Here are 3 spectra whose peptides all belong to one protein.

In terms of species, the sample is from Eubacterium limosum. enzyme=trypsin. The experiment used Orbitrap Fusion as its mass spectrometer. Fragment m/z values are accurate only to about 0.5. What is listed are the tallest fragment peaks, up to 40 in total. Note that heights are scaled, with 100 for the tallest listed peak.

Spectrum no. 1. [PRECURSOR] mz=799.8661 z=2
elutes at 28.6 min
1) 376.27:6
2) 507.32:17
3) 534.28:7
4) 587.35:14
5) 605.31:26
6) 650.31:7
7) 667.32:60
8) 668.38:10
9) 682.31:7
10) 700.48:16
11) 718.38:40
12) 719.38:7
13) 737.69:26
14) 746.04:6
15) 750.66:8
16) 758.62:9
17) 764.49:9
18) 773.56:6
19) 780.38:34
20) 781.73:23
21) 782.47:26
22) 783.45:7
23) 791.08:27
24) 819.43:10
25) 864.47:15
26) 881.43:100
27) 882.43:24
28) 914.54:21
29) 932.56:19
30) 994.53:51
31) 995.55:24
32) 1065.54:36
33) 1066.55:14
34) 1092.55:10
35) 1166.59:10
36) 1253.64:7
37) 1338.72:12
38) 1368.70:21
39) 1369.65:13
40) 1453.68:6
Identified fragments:
376.27: y3 +DNK
507.32: y4 +M
667.32: y5 +C(cam)
780.38: y6 +L
881.43: y7 +T
994.53: y8 +I
1065.54: y9 +A
1166.59: y10 +T
1253.64: y11 +S
1368.70: y12 +D
750.66: y13++ +M
534.28: b5
605.31: b6 +A
718.38: b7 +I
819.43: b8 +T
932.56: b9 +L
1092.55: b10 +C(cam)
1338.72: b12 +MD
650.31: y5-NH3
864.47: y7-NH3
587.35: b6-H2O
700.48: b7-H2O
914.54: b9-H2O
791.08: precursor-H2O++
668.38: y5 13C
719.38: b7 13C
882.43: y7 13C
995.55: y8 13C
1066.55: y9 13C
1369.65: y12 13C
Match: VMDSTAITLC(cam)MDNK
Match probability: 0.99

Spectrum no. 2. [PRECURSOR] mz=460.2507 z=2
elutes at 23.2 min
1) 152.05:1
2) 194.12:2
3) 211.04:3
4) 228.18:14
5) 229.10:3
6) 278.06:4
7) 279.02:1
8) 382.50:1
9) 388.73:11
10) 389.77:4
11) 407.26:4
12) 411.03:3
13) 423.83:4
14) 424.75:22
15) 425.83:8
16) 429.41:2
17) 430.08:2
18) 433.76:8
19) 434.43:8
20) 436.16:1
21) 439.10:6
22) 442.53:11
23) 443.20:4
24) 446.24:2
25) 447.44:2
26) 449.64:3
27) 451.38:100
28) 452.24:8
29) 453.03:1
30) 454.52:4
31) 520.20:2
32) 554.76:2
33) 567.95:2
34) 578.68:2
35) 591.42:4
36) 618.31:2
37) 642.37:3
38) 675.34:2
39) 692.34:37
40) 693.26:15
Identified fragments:
278.06: y2 +MK
407.26: y3 +E
591.42: y5 +AI
692.34: y6 +T
228.18: b2 +VQ
642.37: b6
211.04: b2-NH3
451.38: precursor-H2O++
693.26: y6 13C
Match: VQTAIEMK
Match probability: 0.99

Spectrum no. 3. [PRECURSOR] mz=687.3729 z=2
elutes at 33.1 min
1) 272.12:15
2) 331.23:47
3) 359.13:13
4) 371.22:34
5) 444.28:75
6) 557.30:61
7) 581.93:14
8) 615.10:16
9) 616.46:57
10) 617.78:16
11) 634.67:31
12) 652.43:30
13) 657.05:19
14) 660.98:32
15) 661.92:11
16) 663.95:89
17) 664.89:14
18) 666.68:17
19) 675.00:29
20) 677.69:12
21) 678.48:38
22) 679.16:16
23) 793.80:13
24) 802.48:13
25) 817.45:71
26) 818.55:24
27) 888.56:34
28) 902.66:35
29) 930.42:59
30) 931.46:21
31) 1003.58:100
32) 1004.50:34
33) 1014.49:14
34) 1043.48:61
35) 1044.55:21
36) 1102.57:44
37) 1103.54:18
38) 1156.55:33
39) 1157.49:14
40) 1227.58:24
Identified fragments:
331.23: y3 +LAK
444.28: y4 +L
817.45: y7 +EMI
888.56: y8 +A
1003.58: y9 +D
1102.57: y10 +V
616.46: y11++ +E
272.12: b3 +AAE
371.22: b4 +V
930.42: b9
1043.48: b10 +L
1156.55: b11 +L
1227.58: b12 +A
557.30: y5 or b6
678.48: precursor-H2O++
679.16: precursor-NH3++
818.55: y7 13C
931.46: b9 13C
1004.50: y9 13C
1044.55: b10 13C
1103.54: y10 13C
1157.49: b11 13C
Match: AAEVDAEMILLAK
Match probability: 0.99

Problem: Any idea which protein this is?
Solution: Uridylate kinase (pyrH, A0A0U3FE51).

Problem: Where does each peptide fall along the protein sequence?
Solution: VQTAIEMK (98-105), AAEVDAEMILLAK (147-159), VMDSTAITLCMDNK (193-206).

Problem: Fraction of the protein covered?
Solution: They account for 35 of the protein's 237 residues (15%).